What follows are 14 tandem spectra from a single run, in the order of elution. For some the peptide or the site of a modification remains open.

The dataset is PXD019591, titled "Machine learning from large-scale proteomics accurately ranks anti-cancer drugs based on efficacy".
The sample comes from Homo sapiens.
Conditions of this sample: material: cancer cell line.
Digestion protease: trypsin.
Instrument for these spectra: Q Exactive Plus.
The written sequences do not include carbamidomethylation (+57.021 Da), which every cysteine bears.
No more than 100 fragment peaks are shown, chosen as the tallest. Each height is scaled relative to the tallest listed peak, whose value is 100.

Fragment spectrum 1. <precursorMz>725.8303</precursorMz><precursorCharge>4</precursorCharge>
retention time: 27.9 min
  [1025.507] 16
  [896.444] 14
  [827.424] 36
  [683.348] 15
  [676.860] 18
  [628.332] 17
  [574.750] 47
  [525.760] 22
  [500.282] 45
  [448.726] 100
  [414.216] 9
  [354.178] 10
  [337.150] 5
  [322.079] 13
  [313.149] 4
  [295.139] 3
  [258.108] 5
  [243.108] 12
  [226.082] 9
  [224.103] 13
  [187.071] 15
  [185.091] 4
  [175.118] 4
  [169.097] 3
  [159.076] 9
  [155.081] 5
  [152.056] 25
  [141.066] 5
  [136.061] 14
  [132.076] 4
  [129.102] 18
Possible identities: unknown
Measured neutral mass: 2899.292 Da

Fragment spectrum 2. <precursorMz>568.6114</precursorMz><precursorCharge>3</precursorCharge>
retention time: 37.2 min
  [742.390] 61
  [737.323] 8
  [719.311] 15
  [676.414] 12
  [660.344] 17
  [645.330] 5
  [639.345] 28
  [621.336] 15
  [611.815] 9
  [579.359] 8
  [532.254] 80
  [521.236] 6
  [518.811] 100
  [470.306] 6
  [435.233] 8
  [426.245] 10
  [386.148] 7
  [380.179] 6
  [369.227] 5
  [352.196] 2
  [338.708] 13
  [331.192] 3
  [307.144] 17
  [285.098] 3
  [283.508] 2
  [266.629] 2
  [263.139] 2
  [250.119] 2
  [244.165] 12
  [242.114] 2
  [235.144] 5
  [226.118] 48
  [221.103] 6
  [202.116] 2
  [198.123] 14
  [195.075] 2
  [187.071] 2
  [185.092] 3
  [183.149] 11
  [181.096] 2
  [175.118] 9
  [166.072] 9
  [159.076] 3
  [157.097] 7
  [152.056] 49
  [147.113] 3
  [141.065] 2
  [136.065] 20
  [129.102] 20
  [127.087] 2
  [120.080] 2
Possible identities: {"KS[Phospho]PGSLSPQPLPQCK": "favoured", "KSPGSLS[Phospho]PQPLPQCK": "outside chance", "KSPGS[Phospho]LSPQPLPQCK": "outside chance"}
Positional isomers that this scan does not fully resolve.
Taxon: Homo sapiens
Measured neutral mass: 1702.812 Da
Fragment matches for the first candidate:
m/z 129.102: y1-H2O
m/z 147.113: y1
m/z 198.123: b2-H3PO4
m/z 242.114: int PGS
m/z 266.629: y4++
m/z 307.144: y2
m/z 352.196: b4-H3PO4
m/z 386.148: int PQC
m/z 521.236: b10-H2O++
m/z 532.254: y4
m/z 639.345: b7-H3PO4
m/z 645.330: y5
m/z 719.311: b7-H2O
m/z 737.323: b7
m/z 742.390: y6

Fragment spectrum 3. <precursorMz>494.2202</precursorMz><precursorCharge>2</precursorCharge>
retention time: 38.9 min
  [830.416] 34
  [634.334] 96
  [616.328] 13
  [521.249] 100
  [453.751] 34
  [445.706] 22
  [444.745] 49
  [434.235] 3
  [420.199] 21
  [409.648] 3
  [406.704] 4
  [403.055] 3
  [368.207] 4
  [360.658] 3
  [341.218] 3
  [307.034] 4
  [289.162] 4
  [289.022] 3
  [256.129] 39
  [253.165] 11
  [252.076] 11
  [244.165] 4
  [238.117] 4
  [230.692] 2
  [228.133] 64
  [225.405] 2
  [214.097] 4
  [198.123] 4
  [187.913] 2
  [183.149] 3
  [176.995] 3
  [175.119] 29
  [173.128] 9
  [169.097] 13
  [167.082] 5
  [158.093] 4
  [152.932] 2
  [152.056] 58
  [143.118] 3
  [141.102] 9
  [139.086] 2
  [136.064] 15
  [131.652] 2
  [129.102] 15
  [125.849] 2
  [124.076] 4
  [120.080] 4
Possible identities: {"SS[Phospho]VLTMNR": "favoured", "S[Phospho]SVLTMNR": "outside chance"}
Positional isomers that this scan does not fully resolve.
Taxon: Homo sapiens
Measured neutral mass: 986.426 Da
Fragment matches for the first candidate:
m/z 158.093: y1-NH3
m/z 175.119: y1
m/z 256.129: b3-H3PO4
m/z 289.162: y2
m/z 420.199: y3
m/z 521.249: y4
m/z 616.328: y5-H2O
m/z 634.334: y5

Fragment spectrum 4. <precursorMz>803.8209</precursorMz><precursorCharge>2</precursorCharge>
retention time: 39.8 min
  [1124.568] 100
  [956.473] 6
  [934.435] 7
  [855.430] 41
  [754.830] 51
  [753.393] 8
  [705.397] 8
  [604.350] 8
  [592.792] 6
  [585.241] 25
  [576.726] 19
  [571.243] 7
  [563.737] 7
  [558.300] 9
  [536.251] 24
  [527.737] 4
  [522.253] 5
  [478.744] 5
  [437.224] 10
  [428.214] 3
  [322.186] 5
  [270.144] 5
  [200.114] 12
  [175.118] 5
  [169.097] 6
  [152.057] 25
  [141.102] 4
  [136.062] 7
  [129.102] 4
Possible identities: no confident match
Measured neutral mass: 1605.627 Da

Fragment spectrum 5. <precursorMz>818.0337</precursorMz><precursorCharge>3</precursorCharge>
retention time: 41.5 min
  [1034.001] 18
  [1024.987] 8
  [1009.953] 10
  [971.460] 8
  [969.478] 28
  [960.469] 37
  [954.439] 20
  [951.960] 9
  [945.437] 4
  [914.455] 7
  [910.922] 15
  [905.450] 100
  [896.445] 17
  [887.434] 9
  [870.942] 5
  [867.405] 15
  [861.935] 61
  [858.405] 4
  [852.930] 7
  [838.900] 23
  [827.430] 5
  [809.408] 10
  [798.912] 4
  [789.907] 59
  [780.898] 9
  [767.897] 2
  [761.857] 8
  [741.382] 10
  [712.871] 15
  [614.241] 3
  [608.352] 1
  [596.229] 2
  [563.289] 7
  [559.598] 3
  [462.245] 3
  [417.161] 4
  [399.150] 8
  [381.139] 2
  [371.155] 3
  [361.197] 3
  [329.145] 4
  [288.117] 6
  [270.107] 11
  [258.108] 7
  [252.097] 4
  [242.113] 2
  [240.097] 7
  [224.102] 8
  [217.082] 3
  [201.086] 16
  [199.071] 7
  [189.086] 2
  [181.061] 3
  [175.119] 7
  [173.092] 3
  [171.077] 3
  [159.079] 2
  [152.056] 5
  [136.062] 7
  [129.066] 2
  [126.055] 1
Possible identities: {"ESAEQSSGPGPSLRPQNS[Phospho]TTWR": "probable", "ESAEQSSGPGPS[Phospho]LRPQNSTTWR": "outside chance"}
Positional isomers that this scan does not fully resolve.
Monoisotopic mass: 2451.0816 Da
Taxon: Homo sapiens
Measured neutral mass: 2451.079 Da
Fragment matches for the first candidate:
m/z 173.092: int AE-CO
m/z 175.119: y1
m/z 189.086: a2
m/z 199.071: b2-H2O
m/z 201.086: int AE
m/z 217.082: b2
m/z 224.102: int SGP-H2O
m/z 240.097: int EQ-H2O
m/z 242.113: int SGP
m/z 258.108: int EQ
m/z 270.107: b3-H2O
m/z 288.117: b3
m/z 329.145: int AEQ
m/z 361.197: y2
m/z 399.150: b4-H2O
m/z 417.161: b4
m/z 462.245: y3
m/z 563.289: y4
m/z 608.352: int PGPSLR
m/z 614.241: b6-H2O
m/z 712.871: y12-H3PO4++
m/z 741.382: y13-H3PO4++
m/z 761.857: y12++
m/z 789.907: y14-H3PO4++
m/z 838.900: y14++
m/z 858.405: y15-H2O++
m/z 861.935: y16-H3PO4++
m/z 867.405: y15++
m/z 905.450: y17-H3PO4++
m/z 910.922: y16++
m/z 945.437: y17-H2O++
m/z 954.439: y17++
m/z 969.478: y18-H3PO4++
m/z 971.460: y8-H3PO4
m/z 1009.953: y18-NH3++
m/z 1034.001: y19-H3PO4++

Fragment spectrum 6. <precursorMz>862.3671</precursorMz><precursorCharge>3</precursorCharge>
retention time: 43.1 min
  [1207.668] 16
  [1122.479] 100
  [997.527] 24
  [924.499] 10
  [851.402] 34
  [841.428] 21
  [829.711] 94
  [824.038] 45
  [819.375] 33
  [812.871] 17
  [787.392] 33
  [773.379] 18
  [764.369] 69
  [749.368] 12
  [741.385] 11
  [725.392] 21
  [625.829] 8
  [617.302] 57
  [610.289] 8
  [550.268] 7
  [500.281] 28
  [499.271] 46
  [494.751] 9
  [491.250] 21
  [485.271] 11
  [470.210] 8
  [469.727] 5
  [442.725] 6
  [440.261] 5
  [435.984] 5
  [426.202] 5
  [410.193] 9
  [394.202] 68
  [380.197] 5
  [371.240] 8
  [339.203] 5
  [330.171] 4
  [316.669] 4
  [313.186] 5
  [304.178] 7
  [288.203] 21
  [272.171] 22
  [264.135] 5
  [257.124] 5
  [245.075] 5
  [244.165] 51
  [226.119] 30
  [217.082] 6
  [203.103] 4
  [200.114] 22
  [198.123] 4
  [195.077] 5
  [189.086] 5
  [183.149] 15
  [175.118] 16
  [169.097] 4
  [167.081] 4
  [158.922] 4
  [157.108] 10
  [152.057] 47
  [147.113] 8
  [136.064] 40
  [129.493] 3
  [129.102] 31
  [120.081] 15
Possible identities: {"RFPTDYASTSEDEFGSNRNS[Phospho]PK": "probable"}
Monoisotopic mass: 2584.0867 Da
Taxon: Homo sapiens
Measured neutral mass: 2584.079 Da
Fragment matches:
m/z 120.081: imm. F
m/z 129.102: y1-H2O
m/z 147.113: y1
m/z 244.165: y2
m/z 304.178: b2
m/z 313.186: y3-H3PO4
m/z 426.202: b7++
m/z 469.727: b8++
m/z 470.210: y8++
m/z 494.751: y9-H3PO4++
m/z 617.302: b5
m/z 829.711: precursor-H3PO4+++
m/z 841.428: y8-H3PO4
m/z 851.402: b7
m/z 1122.479: b20-H3PO4++

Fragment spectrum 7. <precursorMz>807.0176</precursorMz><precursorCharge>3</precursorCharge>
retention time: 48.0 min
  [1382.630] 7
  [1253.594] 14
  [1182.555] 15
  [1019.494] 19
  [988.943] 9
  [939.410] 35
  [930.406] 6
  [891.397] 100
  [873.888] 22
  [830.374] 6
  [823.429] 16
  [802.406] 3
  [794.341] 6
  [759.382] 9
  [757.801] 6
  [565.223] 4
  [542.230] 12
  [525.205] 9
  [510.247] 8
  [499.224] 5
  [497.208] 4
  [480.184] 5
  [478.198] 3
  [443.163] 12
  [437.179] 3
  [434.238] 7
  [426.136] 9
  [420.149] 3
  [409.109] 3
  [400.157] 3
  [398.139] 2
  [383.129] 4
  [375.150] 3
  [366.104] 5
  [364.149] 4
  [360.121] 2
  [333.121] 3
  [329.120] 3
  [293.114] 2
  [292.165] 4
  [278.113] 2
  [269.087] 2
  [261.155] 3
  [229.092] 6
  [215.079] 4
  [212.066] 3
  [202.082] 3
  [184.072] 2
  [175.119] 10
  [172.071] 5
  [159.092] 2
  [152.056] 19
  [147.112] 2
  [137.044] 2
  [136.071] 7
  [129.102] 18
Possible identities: unidentified
Measured neutral mass: 2418.031 Da

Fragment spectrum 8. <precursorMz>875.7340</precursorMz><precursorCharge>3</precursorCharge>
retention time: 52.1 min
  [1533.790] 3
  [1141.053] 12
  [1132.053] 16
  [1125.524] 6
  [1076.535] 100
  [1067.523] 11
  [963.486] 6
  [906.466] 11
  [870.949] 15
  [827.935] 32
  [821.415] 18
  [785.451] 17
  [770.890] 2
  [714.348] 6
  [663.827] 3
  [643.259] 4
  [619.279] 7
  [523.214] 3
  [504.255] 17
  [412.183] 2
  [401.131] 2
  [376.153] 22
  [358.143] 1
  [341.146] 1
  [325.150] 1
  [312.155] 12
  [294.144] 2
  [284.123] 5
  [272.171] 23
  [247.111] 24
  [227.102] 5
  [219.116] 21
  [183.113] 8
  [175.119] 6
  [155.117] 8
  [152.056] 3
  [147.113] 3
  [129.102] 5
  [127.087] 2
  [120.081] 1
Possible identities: no peptide assigned
Measured neutral mass: 2624.180 Da

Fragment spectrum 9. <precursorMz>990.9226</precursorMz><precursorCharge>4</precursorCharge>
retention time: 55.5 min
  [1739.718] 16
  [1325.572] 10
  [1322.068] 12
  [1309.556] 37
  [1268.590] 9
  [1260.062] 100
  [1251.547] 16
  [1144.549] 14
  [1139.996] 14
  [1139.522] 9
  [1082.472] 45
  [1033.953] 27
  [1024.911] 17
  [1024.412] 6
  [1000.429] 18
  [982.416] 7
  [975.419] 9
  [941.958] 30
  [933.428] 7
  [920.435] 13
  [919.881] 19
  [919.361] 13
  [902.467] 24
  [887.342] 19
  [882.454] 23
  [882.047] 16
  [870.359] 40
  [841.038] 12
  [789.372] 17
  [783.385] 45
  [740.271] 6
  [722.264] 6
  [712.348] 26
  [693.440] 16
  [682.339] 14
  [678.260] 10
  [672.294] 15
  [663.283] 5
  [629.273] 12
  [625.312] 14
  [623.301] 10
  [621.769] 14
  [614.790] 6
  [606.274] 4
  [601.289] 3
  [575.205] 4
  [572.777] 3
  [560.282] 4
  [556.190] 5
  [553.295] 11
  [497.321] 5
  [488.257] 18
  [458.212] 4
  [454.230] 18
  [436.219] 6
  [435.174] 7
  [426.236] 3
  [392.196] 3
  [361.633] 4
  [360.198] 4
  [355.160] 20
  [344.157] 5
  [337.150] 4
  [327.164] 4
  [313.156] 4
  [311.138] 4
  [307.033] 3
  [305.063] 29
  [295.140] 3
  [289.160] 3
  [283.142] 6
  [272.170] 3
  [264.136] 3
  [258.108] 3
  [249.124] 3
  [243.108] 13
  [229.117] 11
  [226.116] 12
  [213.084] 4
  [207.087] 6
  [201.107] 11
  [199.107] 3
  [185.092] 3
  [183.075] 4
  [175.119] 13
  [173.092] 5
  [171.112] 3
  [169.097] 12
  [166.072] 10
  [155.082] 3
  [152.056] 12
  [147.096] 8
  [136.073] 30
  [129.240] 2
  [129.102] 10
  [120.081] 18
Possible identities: {"HS[Phospho]PPGPSFLNQTPAGEVVEVGDS[Phospho]DDEQEVASHQANR": "secure"}
Monoisotopic mass: 3959.6637 Da
Taxon: Homo sapiens
Measured neutral mass: 3959.661 Da
Fragment matches:
m/z 120.081: imm. F
m/z 155.082: int PG
m/z 169.097: int PA
m/z 171.112: int VA
m/z 175.119: y1
m/z 185.092: int PS
m/z 199.107: int TP
m/z 207.087: b2-H3PO4
m/z 229.117: int EV
m/z 243.108: int NQ
m/z 258.108: int EQ
m/z 289.160: y2
m/z 305.063: b2
m/z 327.164: int QTP
m/z 344.157: int NQT
m/z 355.160: int PAGE
m/z 360.198: y3
m/z 361.633: b7-H2O++
m/z 392.196: y7++
m/z 435.174: b8-H2O++
m/z 436.219: int PPGPS
m/z 454.230: int PAGEV
m/z 458.212: b5-H3PO4
m/z 488.257: y4
m/z 553.295: int PAGEVV
m/z 556.190: b5
m/z 572.777: b11-H3PO4++
m/z 621.769: b11++
m/z 623.301: b12-H3PO4++
m/z 625.312: y5
m/z 663.283: b12-H2O++
m/z 672.294: b12++
m/z 712.348: y6
m/z 722.264: b7-H2O
m/z 740.271: b7
m/z 783.385: y7
m/z 789.372: b8-H3PO4
m/z 870.359: y16-H3PO4++
m/z 882.454: y8
m/z 887.342: b8
m/z 919.361: y16++
m/z 982.416: b9-H2O
m/z 1000.429: b9
m/z 1024.412: y18-H2O++
m/z 1033.953: y19-H3PO4++
m/z 1139.522: b22-H2O++
m/z 1139.996: b22-NH3++
m/z 1144.549: b11-H3PO4
m/z 1268.590: y11
m/z 1309.556: y24++
m/z 1325.572: b12-H2O
m/z 1739.718: y16-H3PO4

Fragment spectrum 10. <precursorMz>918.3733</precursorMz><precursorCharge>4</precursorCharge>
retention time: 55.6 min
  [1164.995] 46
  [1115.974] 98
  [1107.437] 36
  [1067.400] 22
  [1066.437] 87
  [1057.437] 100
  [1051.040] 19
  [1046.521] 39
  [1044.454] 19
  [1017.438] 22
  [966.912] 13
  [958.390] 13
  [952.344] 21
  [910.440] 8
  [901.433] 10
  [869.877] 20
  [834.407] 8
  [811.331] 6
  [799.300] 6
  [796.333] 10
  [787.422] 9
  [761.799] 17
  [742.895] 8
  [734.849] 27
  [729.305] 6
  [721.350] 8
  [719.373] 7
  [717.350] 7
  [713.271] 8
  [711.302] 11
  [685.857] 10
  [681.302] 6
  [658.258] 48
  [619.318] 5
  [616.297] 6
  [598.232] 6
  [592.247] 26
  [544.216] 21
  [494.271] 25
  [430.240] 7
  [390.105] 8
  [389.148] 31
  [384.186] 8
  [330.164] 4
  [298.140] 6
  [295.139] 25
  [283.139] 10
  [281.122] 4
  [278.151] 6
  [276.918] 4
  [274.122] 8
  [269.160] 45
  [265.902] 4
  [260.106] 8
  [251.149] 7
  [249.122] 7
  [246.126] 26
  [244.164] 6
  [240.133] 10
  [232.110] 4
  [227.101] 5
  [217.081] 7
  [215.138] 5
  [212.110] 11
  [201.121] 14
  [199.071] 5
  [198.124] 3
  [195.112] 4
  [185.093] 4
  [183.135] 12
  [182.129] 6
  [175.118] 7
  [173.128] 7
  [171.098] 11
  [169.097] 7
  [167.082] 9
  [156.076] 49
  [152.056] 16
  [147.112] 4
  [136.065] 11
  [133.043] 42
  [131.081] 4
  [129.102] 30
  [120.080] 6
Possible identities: unknown
Measured neutral mass: 3669.464 Da

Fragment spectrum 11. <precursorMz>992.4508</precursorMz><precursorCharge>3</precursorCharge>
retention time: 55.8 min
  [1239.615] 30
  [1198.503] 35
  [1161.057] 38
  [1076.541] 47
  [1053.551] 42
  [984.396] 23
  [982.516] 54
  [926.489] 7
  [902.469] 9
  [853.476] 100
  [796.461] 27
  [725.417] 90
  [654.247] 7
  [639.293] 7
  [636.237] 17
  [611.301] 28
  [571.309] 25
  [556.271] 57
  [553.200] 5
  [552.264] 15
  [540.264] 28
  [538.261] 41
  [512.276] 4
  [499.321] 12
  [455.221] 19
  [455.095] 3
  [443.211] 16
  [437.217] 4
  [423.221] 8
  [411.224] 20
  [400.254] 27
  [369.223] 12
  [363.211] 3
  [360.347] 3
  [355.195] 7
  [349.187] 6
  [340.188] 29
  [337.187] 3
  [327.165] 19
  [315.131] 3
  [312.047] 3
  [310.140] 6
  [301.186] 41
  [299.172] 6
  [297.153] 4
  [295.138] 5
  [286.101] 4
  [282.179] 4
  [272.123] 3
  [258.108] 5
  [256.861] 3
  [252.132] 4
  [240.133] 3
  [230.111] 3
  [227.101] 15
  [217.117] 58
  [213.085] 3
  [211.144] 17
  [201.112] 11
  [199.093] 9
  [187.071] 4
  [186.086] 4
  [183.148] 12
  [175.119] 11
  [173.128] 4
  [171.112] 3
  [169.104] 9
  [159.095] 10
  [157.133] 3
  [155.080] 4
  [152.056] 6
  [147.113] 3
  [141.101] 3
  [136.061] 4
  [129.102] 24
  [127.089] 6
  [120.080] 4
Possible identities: {"TGS[Phospho]VQTPPDLESSEEVDAAEGAPEVVGPK": "uncertain", "T[Phospho]GSVQTPPDLESSEEVDAAEGAPEVVGPK": "outside chance"}
Positional isomers that this scan does not fully resolve.
Taxon: Homo sapiens
Measured neutral mass: 2974.331 Da
Fragment matches for the first candidate:
m/z 129.102: y1-H2O
m/z 147.113: y1
m/z 155.080: int GP
m/z 187.071: int DA
m/z 213.085: int PD
m/z 227.101: int PE
m/z 230.111: int QT
m/z 258.108: int DAA
m/z 272.123: int AAE
m/z 301.186: y3
m/z 310.140: int PPD
m/z 327.165: b4-H3PO4
m/z 363.211: y7++
m/z 400.254: y4
m/z 423.221: int PPDL
m/z 455.221: b5-H3PO4
m/z 499.321: y5
m/z 552.264: int PPDLE
m/z 553.200: b5
m/z 556.271: b6-H3PO4
m/z 611.301: y13-H2O++
m/z 636.237: b6-H2O
m/z 639.293: int PPDLES
m/z 654.247: b6
m/z 725.417: y7
m/z 796.461: y8
m/z 853.476: y9
m/z 982.516: y10
m/z 1053.551: y11
m/z 1239.615: y13

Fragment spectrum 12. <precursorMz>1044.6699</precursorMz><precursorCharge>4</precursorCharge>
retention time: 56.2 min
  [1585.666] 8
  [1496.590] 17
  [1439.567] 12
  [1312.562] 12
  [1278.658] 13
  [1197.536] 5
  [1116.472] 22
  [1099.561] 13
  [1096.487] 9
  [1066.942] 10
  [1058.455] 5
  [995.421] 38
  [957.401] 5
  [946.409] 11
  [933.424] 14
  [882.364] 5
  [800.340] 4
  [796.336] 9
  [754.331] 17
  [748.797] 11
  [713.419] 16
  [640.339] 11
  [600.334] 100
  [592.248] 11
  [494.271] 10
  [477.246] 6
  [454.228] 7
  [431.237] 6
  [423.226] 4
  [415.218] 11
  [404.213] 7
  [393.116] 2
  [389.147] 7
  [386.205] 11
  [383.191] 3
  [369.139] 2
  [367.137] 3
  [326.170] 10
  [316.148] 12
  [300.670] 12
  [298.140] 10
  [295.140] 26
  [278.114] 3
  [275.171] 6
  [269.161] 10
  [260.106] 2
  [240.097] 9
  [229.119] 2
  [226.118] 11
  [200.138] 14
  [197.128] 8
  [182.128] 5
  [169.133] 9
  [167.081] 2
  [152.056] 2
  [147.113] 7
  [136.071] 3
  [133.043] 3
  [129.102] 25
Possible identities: unassigned
Measured neutral mass: 4174.650 Da

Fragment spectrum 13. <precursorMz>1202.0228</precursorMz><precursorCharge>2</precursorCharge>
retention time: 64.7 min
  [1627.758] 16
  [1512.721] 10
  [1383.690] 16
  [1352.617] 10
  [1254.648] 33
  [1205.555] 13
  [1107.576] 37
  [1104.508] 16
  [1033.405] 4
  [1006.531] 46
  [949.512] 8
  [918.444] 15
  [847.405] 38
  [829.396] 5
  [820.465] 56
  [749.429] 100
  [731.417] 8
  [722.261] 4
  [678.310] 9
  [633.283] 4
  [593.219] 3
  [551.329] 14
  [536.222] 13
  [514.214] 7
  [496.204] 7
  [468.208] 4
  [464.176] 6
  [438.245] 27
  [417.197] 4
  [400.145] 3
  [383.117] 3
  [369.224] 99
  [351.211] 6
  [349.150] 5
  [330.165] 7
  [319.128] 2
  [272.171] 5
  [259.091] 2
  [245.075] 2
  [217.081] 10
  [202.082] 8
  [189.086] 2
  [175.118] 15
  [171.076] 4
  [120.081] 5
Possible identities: no peptide assigned
Measured neutral mass: 2402.031 Da

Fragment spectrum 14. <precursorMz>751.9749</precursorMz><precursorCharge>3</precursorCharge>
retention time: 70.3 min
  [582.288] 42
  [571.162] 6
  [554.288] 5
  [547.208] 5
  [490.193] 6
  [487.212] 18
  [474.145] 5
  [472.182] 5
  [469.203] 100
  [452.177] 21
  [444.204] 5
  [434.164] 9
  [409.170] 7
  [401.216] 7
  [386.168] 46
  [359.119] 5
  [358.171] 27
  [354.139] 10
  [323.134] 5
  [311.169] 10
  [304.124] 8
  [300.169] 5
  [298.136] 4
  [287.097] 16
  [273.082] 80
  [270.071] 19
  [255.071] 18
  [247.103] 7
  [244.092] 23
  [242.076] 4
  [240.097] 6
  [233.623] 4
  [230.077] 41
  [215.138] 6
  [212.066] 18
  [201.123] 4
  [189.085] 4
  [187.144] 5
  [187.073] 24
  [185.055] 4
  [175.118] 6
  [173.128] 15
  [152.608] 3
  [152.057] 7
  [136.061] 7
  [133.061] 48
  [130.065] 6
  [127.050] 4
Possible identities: no peptide assigned
Measured neutral mass: 2252.903 Da